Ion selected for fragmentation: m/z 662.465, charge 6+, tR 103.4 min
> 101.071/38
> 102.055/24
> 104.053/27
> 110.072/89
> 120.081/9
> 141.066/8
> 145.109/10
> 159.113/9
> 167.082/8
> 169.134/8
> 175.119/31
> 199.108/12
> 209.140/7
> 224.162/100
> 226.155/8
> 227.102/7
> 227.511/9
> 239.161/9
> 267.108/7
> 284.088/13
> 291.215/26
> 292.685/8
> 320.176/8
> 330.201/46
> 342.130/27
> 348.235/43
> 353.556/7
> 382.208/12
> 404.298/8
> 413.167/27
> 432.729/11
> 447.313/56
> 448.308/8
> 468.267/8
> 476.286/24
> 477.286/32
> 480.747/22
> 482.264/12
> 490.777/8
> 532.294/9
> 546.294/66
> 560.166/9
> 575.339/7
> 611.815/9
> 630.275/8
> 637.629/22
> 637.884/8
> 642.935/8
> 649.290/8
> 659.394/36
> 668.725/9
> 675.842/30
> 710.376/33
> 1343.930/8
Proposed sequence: (+144.10)-M(+15.99)LPHAPGVQMQAIPEDAVHEDS(+79.97)GDEDGEDPDK(+144.10)R
Probability correct: 90%
Next best: none found
PTMs: an iTRAQ 4-plex tag on the N-terminus, oxidation on M1, phosphorylation on S22 and an iTRAQ 4-plex tag on K32; Chemical formula: C156[13C]6H254N45[15N]2O63PS2; Calculated monoisotopic mass: 3968.7438 Da; Share of listed intensity explained: 69%; Bond coverage: 11 of 32; Taxon: Mus musculus; Residues whose order the peaks leave open: M1-H4, P6-G7, A12-D26, G27-D29, P30-D31
Fragment annotation: {"175.119": "y1", "447.313": "y2", "224.162": "y2²⁺", "659.394": "y4", "330.201": "y4²⁺", "480.747": "y7²⁺", "320.176": "b4²⁺", "710.376": "b5", "432.729": "b7²⁺", "482.264": "b8²⁺", "546.294": "b9²⁺", "611.815": "b10²⁺", "675.842": "b11²⁺", "575.339": "b4-CH4SO", "199.108": "internal PE-CO", "227.102": "internal PE", "267.108": "internal HE", "342.130": "internal PED", "382.208": "internal PGVQ", "413.167": "internal PEDA", "649.290": "internal PEDAVH", "101.071": "imm. Q", "102.055": "imm. E", "104.053": "imm. M", "110.072": "imm. H", "145.109": "intact tag"}

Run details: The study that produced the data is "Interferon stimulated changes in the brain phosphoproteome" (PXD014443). The sample originates from Mus musculus. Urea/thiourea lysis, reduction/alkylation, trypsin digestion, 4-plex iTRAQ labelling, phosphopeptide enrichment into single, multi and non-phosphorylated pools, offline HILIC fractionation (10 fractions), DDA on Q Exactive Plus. Sample conditions: material: primary astrocytes; extract: singly phosphorylated peptides; fraction: 2. Cleavage enzyme: trypsin.